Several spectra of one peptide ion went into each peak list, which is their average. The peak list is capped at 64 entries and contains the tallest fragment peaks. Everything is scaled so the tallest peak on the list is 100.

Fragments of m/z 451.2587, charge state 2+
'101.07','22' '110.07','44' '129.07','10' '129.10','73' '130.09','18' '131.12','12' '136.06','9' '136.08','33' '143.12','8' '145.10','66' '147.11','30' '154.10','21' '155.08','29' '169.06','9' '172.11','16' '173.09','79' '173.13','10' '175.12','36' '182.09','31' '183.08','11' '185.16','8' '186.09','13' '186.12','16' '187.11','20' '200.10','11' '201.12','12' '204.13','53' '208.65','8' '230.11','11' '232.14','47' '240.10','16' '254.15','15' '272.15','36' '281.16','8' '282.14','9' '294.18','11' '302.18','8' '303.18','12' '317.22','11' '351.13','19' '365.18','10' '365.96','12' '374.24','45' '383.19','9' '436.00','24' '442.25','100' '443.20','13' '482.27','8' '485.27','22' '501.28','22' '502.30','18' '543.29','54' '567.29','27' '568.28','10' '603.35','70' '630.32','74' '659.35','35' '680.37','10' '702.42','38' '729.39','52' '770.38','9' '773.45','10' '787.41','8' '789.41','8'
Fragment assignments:
y1 +K 147.11
y2 +G 204.13
y3 +L 317.22
y4 +G 374.24
y5 +Q 502.30
y6 +T 603.35
y6(2+) 302.18
y7 +V 702.42
y8 +A 773.45
b2 +QA 200.10
y1-H2O 129.10
y1-NH3 130.09
y2-H2O 186.12
y2-NH3 187.11
y5-NH3 485.27
b2-H2O 182.09
b2-NH3 183.08
b3-H2O 281.16
b3-NH3 282.14
b4-NH3 383.19
b6-H2O 567.29
b7-H2O 680.37
a1 101.07
a2 172.11
prec-H2O(2+) 442.25
b6-H2O iso1 568.28
Plausible peptides:
1. QAVTQGLGK (99%)
PTMs: none
Formula: C38H68N12O13
Calculated monoisotopic mass: 900.5029 Da
Residues the ladder does not order: none

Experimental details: The sample is from Escherichia coli. Fragmentation technique: HCD.